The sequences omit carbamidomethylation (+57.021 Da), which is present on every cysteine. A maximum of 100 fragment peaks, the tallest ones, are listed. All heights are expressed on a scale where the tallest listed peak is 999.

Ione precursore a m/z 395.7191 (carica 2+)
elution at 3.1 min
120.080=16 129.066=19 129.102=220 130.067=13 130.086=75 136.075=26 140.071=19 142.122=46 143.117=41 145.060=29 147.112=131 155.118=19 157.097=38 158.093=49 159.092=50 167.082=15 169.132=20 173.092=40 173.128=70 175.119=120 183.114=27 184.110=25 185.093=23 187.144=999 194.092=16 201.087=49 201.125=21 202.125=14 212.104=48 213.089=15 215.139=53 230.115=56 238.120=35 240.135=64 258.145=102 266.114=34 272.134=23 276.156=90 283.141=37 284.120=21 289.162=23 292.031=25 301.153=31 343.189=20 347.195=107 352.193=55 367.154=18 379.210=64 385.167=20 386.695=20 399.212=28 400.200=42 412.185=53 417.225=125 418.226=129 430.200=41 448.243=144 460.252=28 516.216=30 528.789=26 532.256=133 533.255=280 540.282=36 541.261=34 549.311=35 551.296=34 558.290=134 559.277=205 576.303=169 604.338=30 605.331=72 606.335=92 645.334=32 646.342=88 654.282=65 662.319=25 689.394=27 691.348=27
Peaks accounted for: 147.112 is y1 | 276.156 is y2 | 347.195 is y3 | 448.243 is y4 | 576.303 is y5 | 689.394 is y6 | 215.139 is b2 | 129.102 is y1-H2O | 130.086 is y1-NH3 | 258.145 is y2-H2O | 558.290 is y5-H2O | 559.277 is y5-NH3 | 187.144 is a2 | 173.092 is int(TA) | 201.087 is int(AE) | 212.104 is int(QT-H2O) | 230.115 is int(QT) | 283.141 is int(QTA-H2O) | 301.153 is int(QTA)
Best candidate: TIQTAEK
Conf.: 99%
Molecular formula: C33H59N9O13 | Calculated mass: 789.4232 Da | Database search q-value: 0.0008 | From protein: ATP-binding cassette sub-family D member 2 (Abcd2, Q61285) | Residues: 733-739 | Organism: Mus musculus | Stretches of unproven order: none

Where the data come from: The sample analysed here came from Mus musculus. Experimental condition: material: liver; extract: carbamyl-lysine peptide immunoenrichment. For digestion, trypsin was used. Fragment spectra were generated by HCD and measured on Orbitrap Fusion Lumos.